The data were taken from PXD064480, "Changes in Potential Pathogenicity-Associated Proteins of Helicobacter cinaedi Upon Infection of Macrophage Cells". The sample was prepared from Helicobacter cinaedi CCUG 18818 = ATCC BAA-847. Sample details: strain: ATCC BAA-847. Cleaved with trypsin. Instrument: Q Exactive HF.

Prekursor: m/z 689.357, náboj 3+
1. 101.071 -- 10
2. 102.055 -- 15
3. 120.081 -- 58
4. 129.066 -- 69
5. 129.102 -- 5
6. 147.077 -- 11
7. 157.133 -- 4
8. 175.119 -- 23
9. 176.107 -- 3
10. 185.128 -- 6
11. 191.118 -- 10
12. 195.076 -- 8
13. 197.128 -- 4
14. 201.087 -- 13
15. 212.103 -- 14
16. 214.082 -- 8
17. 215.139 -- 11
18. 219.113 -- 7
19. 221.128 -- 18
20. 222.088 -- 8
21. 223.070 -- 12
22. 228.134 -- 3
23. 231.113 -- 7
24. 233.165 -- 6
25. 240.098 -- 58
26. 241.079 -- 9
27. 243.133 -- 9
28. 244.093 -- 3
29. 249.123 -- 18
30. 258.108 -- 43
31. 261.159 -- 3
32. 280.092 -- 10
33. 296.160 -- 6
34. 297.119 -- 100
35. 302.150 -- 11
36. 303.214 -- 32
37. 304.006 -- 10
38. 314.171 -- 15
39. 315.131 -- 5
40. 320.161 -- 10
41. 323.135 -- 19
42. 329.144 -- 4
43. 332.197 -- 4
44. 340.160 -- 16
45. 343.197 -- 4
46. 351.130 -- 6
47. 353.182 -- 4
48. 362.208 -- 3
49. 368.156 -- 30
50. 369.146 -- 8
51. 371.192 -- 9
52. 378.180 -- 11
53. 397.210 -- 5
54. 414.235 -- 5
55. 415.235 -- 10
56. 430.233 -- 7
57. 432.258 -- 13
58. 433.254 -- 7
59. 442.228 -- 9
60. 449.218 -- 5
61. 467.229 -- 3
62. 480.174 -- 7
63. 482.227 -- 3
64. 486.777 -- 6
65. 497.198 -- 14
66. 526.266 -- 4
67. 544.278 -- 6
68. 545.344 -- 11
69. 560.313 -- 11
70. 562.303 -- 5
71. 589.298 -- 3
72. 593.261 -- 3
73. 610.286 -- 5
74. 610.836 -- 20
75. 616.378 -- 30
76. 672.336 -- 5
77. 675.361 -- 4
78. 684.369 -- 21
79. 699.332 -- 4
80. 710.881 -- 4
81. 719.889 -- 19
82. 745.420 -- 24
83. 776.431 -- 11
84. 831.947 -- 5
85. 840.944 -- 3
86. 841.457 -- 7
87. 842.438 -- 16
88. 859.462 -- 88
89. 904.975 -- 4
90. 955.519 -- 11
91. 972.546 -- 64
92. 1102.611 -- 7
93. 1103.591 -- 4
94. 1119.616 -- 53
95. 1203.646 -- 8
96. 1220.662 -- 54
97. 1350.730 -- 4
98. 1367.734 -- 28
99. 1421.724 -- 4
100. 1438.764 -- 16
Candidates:
  EQGAELAFTFLNEALEKR | almost certain, 99%
Modifications: none; Molecular formula: C92H144N24O30; Explained intensity: 83%; Bonds covered: 16 of 17; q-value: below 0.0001; Measured neutral mass: 2065.049 Da; Order not shown by the fragments: E1-Q2
Peak labels:
175.12,y1
303.21,y2
432.26,y3
545.34,y4
616.38,y5
745.42,y6
859.46,y7
430.23,y7^2
972.55,y8
486.78,y8^2
1119.62,y9
560.31,y9^2
1220.66,y10
610.84,y10^2
1367.73,y11
684.37,y11^2
1438.76,y12
719.89,y12^2
776.43,y13^2
840.94,y14^2
904.98,y16^2
258.11,b2
315.13,b3
699.33,b7
415.24,y3-NH3
841.46,y7-H2O
842.44,y7-NH3
955.52,y8-NH3
1203.65,y10-NH3
675.36,y11-H2O^2
710.88,y12-H2O^2
831.95,y14-H2O^2
240.10,b2-H2O
241.08,b2-NH3
297.12,b3-H2O
368.16,b4-H2O
497.20,b5-H2O
610.29,b6-H2O
102.06,a1
129.07,internal-GA
157.13,internal-LA-CO
185.13,internal-LA
191.12,internal-AF-CO
201.09,internal-AE
215.14,internal-EL-CO
219.11,internal-AF
221.13,internal-FT-CO
228.13,internal-LN
231.11,internal-FT-H2O
233.17,internal-FL-CO
243.13,internal-EL
244.09,internal-NE
249.12,internal-FT
261.16,internal-FL
296.16,internal-AEL-H2O
302.15,internal-AFT-H2O
314.17,internal-AEL
320.16,internal-AFT
332.20,internal-LAF
362.21,internal-TFL
371.19,internal-GAEL
467.23,internal-AFTF
101.07,imm. Q
120.08,imm. F